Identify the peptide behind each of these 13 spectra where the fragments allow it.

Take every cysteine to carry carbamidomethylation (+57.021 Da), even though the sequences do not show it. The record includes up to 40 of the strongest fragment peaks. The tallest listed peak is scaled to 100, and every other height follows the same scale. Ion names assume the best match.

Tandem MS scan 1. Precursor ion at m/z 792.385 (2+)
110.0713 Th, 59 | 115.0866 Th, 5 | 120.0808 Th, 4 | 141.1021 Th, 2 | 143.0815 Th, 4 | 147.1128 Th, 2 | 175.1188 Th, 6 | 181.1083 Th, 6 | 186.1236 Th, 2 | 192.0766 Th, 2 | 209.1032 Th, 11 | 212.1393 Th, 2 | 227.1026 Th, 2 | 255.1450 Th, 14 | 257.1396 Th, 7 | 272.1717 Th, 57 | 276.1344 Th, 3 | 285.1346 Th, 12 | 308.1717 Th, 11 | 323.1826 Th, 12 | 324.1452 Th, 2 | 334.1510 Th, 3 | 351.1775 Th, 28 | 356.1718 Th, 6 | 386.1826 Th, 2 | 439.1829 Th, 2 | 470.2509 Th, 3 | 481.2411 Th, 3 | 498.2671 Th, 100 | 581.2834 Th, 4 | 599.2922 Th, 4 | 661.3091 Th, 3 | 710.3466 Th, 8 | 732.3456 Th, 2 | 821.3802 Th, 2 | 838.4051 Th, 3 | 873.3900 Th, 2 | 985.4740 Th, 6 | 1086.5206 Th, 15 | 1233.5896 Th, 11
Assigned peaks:
y(1) 175.1188
y(2) 272.1717
y(4) 498.2671
y(6) 710.3466
y(7) 838.4051
y(8) 985.4740
y(10) 1233.5896
b(1) 143.0815
b(3) 351.1775
b(5) 599.2922
y(2)-NH3 255.1450
y(4)-NH3 481.2411
y(7)-NH3 821.3802
b(5)-H2O 581.2834
a(1) 115.0866
a(2) 186.1236
a(3) 323.1826
int(AH-CO) 181.1083
int(AH) 209.1032
int(PE) 227.1026
int(HF-CO) 257.1396
int(FQ) 276.1344
int(HF) 285.1346
int(AHF) 356.1718
int(HFT) 386.1826
int(PDPE) 439.1829
immonium H 110.0713
immonium F 120.0808
Proposed peptide: (+43.01)-VAHFTFQPDPEPR
Estimated confidence: 99%

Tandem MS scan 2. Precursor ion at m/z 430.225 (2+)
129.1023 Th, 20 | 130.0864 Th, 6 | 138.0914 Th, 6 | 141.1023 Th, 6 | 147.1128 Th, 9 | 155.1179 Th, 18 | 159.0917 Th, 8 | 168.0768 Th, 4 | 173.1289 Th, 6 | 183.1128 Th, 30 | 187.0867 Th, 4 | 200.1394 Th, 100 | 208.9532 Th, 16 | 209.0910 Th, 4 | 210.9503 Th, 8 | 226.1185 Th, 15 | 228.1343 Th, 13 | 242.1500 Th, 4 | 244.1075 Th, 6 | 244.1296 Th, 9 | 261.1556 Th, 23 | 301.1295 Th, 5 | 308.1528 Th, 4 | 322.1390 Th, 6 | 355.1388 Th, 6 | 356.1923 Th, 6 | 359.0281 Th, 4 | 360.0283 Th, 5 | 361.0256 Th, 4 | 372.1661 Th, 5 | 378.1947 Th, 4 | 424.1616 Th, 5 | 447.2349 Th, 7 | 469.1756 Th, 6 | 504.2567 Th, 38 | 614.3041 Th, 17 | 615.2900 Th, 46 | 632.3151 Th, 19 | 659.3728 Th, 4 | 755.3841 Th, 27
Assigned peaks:
y(1) 147.1128
y(2) 261.1556
y(3) 447.2349
y(4) 504.2567
y(5) 632.3151
b(2) 228.1343
b(3) 356.1923
y(1)-H2O 129.1023
y(1)-NH3 130.0864
y(2)-NH3 244.1296
y(5)-NH3 615.2900
a(2) 200.1394
int(LQ) 242.1500
int(GW) 244.1075
int(WN) 301.1295
int(QGW) 372.1661
immonium W 159.0917
Proposed peptide: NLQGWNK
Estimated confidence: 99%

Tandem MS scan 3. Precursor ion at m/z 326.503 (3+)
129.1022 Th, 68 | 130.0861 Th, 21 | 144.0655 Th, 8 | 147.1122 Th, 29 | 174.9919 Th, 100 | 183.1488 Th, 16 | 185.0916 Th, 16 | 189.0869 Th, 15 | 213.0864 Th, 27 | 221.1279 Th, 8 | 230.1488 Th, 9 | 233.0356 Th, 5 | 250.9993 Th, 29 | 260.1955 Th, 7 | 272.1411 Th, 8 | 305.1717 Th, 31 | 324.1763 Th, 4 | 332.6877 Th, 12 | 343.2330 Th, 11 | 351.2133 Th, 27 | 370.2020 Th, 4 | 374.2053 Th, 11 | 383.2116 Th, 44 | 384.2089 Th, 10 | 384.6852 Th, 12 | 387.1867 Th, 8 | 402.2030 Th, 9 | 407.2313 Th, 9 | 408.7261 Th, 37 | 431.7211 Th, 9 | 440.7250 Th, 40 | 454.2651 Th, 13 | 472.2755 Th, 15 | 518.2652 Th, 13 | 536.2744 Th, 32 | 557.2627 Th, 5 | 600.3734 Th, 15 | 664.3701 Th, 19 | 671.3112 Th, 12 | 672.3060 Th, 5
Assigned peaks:
y(1) 147.1122
y(2) 260.1955
y(3) 407.2313
y(4) 536.2744
y(5) 664.3701
y(5) 2+ 332.6877
y(6) 2+ 383.2116
y(7) 2+ 440.7250
b(2) 213.0864
y(1)-H2O 129.1022
y(1)-NH3 130.0861
y(3)-CH4SO 343.2330
y(4)-CH4SO 472.2755
y(4)-H2O 518.2652
y(5)-CH4SO 600.3734
y(5)-NH3 2+ 324.1763
y(6)-CH4SO 2+ 351.2133
y(6)-H2O 2+ 374.2053
y(7)-CH4SO 2+ 408.7261
y(7)-H2O 2+ 431.7211
a(2) 185.0916
prec-CH4SO 3+ 305.1717
Proposed peptide: PDTKEM(+15.99)LK
Estimated confidence: 99%

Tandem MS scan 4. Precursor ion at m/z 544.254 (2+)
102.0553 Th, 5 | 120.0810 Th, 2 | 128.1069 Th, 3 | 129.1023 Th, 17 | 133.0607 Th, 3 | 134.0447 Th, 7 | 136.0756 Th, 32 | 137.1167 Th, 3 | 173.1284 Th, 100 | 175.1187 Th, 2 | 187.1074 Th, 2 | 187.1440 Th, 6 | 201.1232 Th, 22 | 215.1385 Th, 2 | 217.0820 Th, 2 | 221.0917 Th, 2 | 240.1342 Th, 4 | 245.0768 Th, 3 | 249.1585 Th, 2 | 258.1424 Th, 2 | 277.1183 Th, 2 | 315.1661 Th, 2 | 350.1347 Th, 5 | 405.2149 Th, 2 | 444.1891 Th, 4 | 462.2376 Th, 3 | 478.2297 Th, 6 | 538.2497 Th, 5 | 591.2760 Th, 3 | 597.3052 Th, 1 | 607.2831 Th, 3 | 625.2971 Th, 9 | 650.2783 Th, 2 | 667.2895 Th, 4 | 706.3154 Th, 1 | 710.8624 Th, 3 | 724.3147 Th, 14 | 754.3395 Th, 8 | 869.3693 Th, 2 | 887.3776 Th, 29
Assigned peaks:
y(1) 134.0447
y(4) 538.2497
y(5) 667.2895
y(6) 724.3147
y(7) 887.3776
y(7) 2+ 444.1891
b(2) 201.1232
y(2)-H2O 245.0768
y(7)-H2O 869.3693
a(2) 173.1284
int(YG) 221.0917
int(EK-H2O) 240.1342
int(EK) 258.1424
int(FE) 277.1183
int(GEK) 315.1661
int(YGE) 350.1347
int(EKF) 405.2149
int(GEKF) 462.2376
int(YGEK) 478.2297
immonium E 102.0553
immonium F 120.0810
immonium Y 136.0756
Proposed peptide: SIYGEKFED
Estimated confidence: 99%

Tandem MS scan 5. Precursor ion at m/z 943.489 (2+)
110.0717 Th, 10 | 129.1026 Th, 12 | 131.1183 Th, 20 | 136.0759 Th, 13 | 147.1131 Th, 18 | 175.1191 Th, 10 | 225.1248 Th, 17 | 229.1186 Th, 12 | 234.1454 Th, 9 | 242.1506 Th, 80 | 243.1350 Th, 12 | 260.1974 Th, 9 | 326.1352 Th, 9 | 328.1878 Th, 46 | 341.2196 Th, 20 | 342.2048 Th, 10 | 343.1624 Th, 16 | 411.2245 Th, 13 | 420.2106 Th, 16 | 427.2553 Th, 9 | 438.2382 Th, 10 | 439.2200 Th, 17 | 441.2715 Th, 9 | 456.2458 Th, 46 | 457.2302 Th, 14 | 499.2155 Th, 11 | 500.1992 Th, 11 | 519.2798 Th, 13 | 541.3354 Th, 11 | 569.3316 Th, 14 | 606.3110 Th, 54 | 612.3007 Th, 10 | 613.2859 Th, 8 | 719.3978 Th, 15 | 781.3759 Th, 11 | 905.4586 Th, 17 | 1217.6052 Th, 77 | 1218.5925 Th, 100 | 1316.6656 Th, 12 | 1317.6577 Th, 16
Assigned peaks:
y(1) 147.1131
y(2) 234.1454
y(4) 420.2106
y(5) 519.2798
y(6) 606.3110
y(7) 719.3978
y(9) 905.4586
y(12) 1218.5925
y(13) 1317.6577
b(2) 242.1506
b(3) 341.2196
b(4) 456.2458
b(5) 569.3316
y(1)-H2O 129.1026
b(2)-NH3 225.1248
b(4)-H2O 438.2382
b(4)-NH3 439.2200
a(5) 541.3354
int(DI) 229.1186
int(EI) 243.1350
int(VDI) 328.1878
int(QVD) 343.1624
int(VDIV) 427.2553
int(PSQ(+0.98)GE) 500.1992
int(PSQ(+0.98)GEI) 613.2859
Proposed peptide: LQVDIVPSQ(+0.98)GEISVGESK
Estimated confidence: 95%

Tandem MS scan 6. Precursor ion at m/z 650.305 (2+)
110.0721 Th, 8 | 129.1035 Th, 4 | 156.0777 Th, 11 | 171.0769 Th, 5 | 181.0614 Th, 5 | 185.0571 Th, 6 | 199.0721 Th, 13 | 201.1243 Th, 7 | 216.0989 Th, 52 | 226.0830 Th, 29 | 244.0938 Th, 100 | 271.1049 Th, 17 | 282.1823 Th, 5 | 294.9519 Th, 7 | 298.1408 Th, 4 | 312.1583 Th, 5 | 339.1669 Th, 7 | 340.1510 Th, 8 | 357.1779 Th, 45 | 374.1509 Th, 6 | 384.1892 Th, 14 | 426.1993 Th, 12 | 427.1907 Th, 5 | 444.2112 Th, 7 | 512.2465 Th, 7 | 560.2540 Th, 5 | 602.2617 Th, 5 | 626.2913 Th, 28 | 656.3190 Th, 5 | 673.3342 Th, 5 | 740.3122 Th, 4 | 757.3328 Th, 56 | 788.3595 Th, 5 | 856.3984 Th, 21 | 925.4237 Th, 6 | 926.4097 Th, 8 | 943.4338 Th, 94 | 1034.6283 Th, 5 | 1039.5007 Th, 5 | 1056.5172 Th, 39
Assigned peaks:
y(1) 156.0777
y(2) 271.1049
y(3) 384.1892
y(4) 512.2465
y(5) 626.2913
y(6) 757.3328
y(7) 856.3984
y(8) 943.4338
y(9) 1056.5172
b(2) 244.0938
b(3) 357.1779
b(4) 444.2112
b(7) 788.3595
y(6)-NH3 740.3122
y(8)-H2O 925.4237
y(8)-NH3 926.4097
y(9)-NH3 1039.5007
b(2)-H2O 226.0830
b(3)-H2O 339.1669
b(3)-NH3 340.1510
b(4)-H2O 426.1993
a(2) 216.0989
int(IS) 201.1243
int(MNQ) 374.1509
immonium H 110.0721
Proposed peptide: NEISVMNQLDH
Estimated confidence: 99%

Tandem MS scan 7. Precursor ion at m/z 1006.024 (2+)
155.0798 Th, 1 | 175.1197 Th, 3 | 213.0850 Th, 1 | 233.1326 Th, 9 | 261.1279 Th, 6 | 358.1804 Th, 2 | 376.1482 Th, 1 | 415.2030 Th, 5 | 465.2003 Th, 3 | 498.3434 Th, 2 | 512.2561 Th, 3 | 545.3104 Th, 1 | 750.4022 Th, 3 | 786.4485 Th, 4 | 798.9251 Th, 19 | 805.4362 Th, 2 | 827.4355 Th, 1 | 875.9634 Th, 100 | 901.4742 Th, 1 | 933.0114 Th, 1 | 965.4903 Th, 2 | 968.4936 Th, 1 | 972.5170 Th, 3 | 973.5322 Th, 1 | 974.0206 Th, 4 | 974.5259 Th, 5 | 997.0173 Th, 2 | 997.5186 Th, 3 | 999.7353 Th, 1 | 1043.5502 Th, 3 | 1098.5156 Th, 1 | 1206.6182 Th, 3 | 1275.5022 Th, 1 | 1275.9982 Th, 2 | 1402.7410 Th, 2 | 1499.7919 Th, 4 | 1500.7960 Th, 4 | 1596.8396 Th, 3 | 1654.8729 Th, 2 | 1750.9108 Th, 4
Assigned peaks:
y(1) 175.1197
y(4) 498.3434
y(7) 786.4485
y(8) 901.4742
y(9) 972.5170
y(10) 1043.5502
y(11) 1206.6182
y(13) 1402.7410
y(14) 1499.7919
y(14) 2+ 750.4022
y(15) 1596.8396
y(15) 2+ 798.9251
y(16) 2+ 827.4355
y(17) 1750.9108
y(17) 2+ 875.9634
b(2) 261.1279
b(3) 358.1804
b(4) 415.2030
b(5) 512.2561
b(8) 805.4362
b(9) 968.4936
b(6)-CH4SO 545.3104
a(2) 233.1326
prec-CH4SO 2+ 974.0206
prec-H2O 2+ 997.0173
prec-NH3 2+ 997.5186
prec-CH4SO 2+ isotope 974.5259
y(14) isotope 1500.7960
Proposed peptide: M(+15.99)LPGPPPVYAADSNSPLLR
Estimated confidence: 99%

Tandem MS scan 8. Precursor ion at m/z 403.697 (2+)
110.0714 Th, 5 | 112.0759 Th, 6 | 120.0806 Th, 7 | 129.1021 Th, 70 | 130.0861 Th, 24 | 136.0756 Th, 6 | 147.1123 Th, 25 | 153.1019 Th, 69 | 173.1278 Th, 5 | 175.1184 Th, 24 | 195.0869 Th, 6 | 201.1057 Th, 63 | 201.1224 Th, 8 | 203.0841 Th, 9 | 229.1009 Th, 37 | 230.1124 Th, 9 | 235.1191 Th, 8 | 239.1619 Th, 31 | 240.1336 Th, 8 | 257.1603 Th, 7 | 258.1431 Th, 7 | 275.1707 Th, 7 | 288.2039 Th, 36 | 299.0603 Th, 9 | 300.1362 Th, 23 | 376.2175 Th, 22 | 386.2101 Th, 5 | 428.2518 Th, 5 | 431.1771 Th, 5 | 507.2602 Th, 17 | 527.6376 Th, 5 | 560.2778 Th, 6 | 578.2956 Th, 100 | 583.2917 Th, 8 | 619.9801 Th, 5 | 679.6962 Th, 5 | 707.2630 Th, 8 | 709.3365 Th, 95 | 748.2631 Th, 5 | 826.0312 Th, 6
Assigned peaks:
y(1) 147.1123
y(2) 275.1707
y(3) 376.2175
y(4) 507.2602
y(5) 578.2956
y(6) 709.3365
b(2) 229.1009
b(3) 300.1362
b(4) 431.1771
y(1)-H2O 129.1021
y(1)-NH3 130.0861
y(2)-H2O 257.1603
y(2)-NH3 258.1431
a(2) 201.1057
int(MA) 203.0841
int(TQ) 230.1124
Proposed peptide: PMAMTQK
Estimated confidence: 99%

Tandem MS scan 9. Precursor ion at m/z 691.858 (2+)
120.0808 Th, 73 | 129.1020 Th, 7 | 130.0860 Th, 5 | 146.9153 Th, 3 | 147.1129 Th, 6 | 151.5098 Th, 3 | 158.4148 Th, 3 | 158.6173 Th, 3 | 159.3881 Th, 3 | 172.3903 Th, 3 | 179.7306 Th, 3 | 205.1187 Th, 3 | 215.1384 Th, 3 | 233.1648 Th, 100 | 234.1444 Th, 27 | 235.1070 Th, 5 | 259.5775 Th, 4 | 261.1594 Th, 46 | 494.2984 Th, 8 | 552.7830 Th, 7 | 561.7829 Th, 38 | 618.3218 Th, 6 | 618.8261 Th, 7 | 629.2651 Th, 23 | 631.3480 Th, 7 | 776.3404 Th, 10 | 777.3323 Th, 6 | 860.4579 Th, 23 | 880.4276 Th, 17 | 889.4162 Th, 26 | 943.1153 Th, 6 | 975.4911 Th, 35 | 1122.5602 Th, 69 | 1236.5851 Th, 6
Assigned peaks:
y(1) 147.1129
y(2) 234.1444
y(4) 494.2984
y(5) 631.3480
y(7) 860.4579
y(8) 975.4911
y(9) 1122.5602
y(9) 2+ 561.7829
y(10) 2+ 618.3218
b(2) 261.1594
b(7) 889.4162
b(10) 1236.5851
y(1)-H2O 129.1020
y(1)-NH3 130.0860
y(9)-H2O 2+ 552.7830
a(2) 233.1648
immonium F 120.0808
y(10) 2+ isotope 618.8261
Proposed peptide: FLFDTQHFISK
Estimated confidence: 99%

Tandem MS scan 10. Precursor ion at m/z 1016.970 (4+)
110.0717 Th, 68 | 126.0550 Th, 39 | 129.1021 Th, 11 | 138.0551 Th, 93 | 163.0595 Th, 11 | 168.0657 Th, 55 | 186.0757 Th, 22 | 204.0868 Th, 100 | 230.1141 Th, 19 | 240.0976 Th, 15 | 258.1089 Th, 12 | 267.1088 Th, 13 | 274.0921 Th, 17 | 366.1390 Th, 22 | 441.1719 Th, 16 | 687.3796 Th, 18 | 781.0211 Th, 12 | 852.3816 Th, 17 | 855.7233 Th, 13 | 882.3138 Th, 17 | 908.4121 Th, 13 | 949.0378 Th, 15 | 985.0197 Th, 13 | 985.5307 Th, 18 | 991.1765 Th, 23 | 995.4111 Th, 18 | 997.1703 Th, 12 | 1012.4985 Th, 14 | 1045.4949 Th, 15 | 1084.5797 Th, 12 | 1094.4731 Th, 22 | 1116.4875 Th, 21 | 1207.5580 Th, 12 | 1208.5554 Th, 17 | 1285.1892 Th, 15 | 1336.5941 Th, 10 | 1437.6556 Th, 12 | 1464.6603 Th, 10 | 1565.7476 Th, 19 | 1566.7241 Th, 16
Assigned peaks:
y(6) 687.3796
y(9) 1045.4949
y(10) 1208.5554
y(12) 1464.6603
b(2) 258.1089
b(2)-H2O 240.0976
b(8)-NH3 882.3138
b(8)-H2O 2+ 441.1719
b(9)-NH3 995.4111
b(10)-NH3 1094.4731
b(11)-NH3 1207.5580
b(13)-NH3 1437.6556
b(15)-NH3 2+ 852.3816
b(20)-NH3 2+ 1116.4875
a(2) 230.1141
immonium H 110.0717
Proposed peptide: QESSESHNIVITEHEVAQDDHLTQQYNEDRNPIST isolated at M+1
Estimated confidence: 60%

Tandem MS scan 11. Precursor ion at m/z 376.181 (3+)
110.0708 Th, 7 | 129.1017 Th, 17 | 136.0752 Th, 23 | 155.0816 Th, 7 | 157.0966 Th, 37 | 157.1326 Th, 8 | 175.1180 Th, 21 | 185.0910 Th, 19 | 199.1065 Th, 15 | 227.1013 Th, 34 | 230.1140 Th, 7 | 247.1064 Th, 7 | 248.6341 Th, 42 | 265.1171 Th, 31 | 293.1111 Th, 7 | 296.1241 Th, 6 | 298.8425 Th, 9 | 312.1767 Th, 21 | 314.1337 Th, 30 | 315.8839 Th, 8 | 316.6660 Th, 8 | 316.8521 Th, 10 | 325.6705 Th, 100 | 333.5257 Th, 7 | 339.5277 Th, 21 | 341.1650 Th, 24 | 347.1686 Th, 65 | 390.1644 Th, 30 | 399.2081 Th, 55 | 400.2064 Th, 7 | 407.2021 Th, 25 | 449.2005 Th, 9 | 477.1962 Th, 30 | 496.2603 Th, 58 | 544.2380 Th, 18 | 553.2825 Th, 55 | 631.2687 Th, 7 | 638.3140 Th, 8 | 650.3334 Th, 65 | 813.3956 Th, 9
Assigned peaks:
y(1) 175.1180
y(2) 312.1767
y(3) 399.2081
y(4) 496.2603
y(4) 2+ 248.6341
y(5) 553.2825
y(6) 650.3334
y(6) 2+ 325.6705
y(7) 813.3956
y(7) 2+ 407.2021
y(9) 3+ 347.1686
b(2) 185.0910
b(3) 314.1337
b(4) 477.1962
b(6) 631.2687
y(6)-H2O 2+ 316.6660
b(3)-H2O 296.1241
a(2) 157.0966
a(4) 449.2005
int(PG) 155.0816
int(PE-CO) 199.1065
int(PE) 227.1013
int(EY-CO) 265.1171
int(EY) 293.1111
int(PEY) 390.1644
int(PEYPG) 544.2380
immonium H 110.0708
immonium Y 136.0752
Proposed peptide: SPEYPGPSHR
Estimated confidence: 99%

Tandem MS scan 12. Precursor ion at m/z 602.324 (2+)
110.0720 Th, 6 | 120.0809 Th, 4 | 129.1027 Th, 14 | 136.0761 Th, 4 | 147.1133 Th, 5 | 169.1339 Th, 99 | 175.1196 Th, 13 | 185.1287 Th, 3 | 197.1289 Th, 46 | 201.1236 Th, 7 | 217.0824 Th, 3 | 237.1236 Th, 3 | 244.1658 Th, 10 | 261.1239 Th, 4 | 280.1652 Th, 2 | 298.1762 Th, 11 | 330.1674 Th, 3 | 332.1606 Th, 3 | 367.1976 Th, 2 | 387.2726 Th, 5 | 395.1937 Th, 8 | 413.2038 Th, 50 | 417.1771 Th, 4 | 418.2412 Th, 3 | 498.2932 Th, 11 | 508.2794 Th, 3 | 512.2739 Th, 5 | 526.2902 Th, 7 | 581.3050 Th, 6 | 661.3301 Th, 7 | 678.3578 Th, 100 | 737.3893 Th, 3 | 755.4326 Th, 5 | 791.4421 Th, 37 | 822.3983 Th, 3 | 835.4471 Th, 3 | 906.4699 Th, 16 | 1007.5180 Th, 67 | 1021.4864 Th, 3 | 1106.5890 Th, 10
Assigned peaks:
y(1) 175.1196
y(4) 418.2412
y(5) 581.3050
y(6) 678.3578
y(7) 791.4421
y(8) 906.4699
y(9) 1007.5180
y(10) 1106.5890
b(2) 197.1289
b(3) 298.1762
b(4) 413.2038
b(5) 526.2902
y(6)-NH3 661.3301
b(3)-H2O 280.1652
b(4)-H2O 395.1937
b(5)-H2O 508.2794
a(2) 169.1339
a(5) 498.2932
int(VT) 201.1236
int(TD) 217.0824
int(PY) 261.1239
int(TDI) 330.1674
int(PYA) 332.1606
immonium Y 136.0761
Proposed peptide: PVTDIPYATAR
Estimated confidence: 99%

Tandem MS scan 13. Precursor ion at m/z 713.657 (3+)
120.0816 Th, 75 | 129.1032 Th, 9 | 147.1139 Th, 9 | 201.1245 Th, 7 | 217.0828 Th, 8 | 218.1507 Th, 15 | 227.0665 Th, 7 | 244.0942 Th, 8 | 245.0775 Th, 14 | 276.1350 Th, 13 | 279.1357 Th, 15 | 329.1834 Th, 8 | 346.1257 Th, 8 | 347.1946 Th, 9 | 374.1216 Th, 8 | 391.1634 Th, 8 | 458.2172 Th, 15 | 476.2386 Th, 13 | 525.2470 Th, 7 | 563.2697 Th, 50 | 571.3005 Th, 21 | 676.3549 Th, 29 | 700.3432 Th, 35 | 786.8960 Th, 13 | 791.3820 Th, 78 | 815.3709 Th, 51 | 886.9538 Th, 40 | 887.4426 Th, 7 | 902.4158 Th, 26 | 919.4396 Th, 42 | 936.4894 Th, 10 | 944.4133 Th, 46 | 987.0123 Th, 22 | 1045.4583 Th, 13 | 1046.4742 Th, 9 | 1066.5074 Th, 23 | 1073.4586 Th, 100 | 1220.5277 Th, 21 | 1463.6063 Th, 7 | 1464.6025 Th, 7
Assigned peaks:
y(1) 147.1139
y(2) 218.1507
y(3) 347.1946
y(4) 476.2386
y(5) 563.2697
y(6) 676.3549
y(7) 791.3820
y(8) 919.4396
y(9) 1066.5074
b(3) 458.2172
b(4) 571.3005
b(5) 700.3432
b(6) 815.3709
b(7) 944.4133
b(8) 1073.4586
b(9) 1220.5277
b(11) 1463.6063
y(1)-H2O 129.1032
y(2)-NH3 201.1245
y(3)-H2O 329.1834
y(8)-NH3 902.4158
y(9)-NH3 2+ 525.2470
a(8) 1045.4583
int(SE) 217.0828
int(ED-H2O) 227.0665
int(QD) 244.0942
int(ED) 245.0775
int(FQ) 276.1350
int(SEE) 346.1257
int(EDE) 374.1216
int(FQD) 391.1634
immonium F 120.0816
b(11) isotope 1464.6025
Proposed peptide: RWDLEDEEFQDISEEAK
Estimated confidence: 99%

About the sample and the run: In terms of species, the sample is from Homo sapiens. Peptide fragmentation: HCD.